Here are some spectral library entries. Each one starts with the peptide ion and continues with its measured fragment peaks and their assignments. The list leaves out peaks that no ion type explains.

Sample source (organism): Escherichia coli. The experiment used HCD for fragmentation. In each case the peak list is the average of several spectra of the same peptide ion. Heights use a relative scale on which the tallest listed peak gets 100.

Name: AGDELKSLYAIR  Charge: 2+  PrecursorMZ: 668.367
101.072 5 a2
102.056 5 imm E
129.067 7 b2
136.077 13 imm Y
173.130 5 SL-CO internal
175.120 41 y1
201.125 6 SL internal
215.141 10 EL-CO internal
242.188 10 LK internal
243.136 6 EL internal
244.095 37 b3
245.077 17 DE internal
288.205 14 y2
302.101 11 GDE internal
345.143 12 a4
355.127 8 b4-H2O
358.164 6 DEL internal
359.243 10 y3
373.138 36 b4
415.186 5 GDEL internal
425.764 8 y7++
458.227 16 a5
482.308 5 y8++
486.223 11 b5
522.308 18 y4
537.823 11 y9-H2O++
546.828 6 y9++
632.853 12 y11++
635.392 18 y5
659.364 10 prec-H2O++
701.355 5 b7
722.424 100 y6
850.521 74 y7
963.609 25 y8
Conf.: 0.99

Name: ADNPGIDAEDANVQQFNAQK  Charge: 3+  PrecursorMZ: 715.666
159.077 27 a2
187.071 56 b2
258.145 25 y2-NH3
275.172 19 y2
301.114 46 b3
329.182 21 y3-NH3
346.209 34 y3
383.193 40 PGID internal
438.163 22 b5-NH3
460.252 53 y4
568.272 37 b6
583.271 20 PGIDAE internal
607.319 78 y5
683.293 23 b7
718.352 42 y6-NH3
735.379 91 y6
846.412 66 y7-NH3
863.436 100 y7
914.432 26 y17-NH3++
962.503 32 y8
998.414 19 b10
1069.444 19 b11
1076.552 19 y9
Conf.: 0.99

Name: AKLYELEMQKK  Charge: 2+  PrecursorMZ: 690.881
101.072 3 imm Q
129.103 100 y1-H2O
130.087 6 y1-NH3
136.077 4 imm Y
147.114 11 y1
183.114 4 b2-NH3
200.141 37 b2
249.162 5 LY-CO internal
257.163 3 QK internal
260.108 3 MQ internal
275.210 8 y2
277.157 3 LY internal
295.215 13 b3-H2O
296.199 3 b3-NH3
313.226 16 b3
403.269 4 y3
476.288 3 b4
534.310 10 y4
534.777 5 y8++
591.319 8 y9++
605.335 3 b5
655.366 8 y10++
663.354 8 y5
681.882 4 prec-H2O++
776.440 13 y6
905.481 18 y7
1068.547 44 y8
1106.561 3 b9
1181.630 32 y9
Conf.: 0.99

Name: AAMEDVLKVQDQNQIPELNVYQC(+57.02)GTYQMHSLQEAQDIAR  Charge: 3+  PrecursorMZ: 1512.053
101.071 34 imm Q
104.053 51 imm M
110.071 42 imm H
136.075 58 imm Y
175.118 78 y1
185.127 21 IA internal
199.107 25 PE-CO internal
201.122 17 SL internal
225.097 21 HS internal
227.101 69 PE internal
245.076 14 ED internal
246.155 20 y2
258.107 17 QE internal
261.089 24 ME internal
274.121 19 b3
292.128 13 YQ internal
315.128 14 AQD internal
327.201 18 LNV internal
344.142 15 EDV internal
359.238 100 y3
376.115 68 MED internal
403.162 18 b4
454.226 61 PELN internal
474.266 33 y4
500.179 28 b5-H2O
518.189 64 b5
553.295 37 PELNV internal
589.263 18 a6
602.325 22 y5
617.257 62 b6
673.360 68 y6
730.341 32 b7
802.401 36 y7
845.392 33 y14++
858.433 13 b8
930.456 39 y8
939.490 19 b9-H2O
1043.540 35 y9
1130.575 89 y10
1200.579 14 b11
1267.630 44 y11
1398.674 23 y12
Conf.: 0.99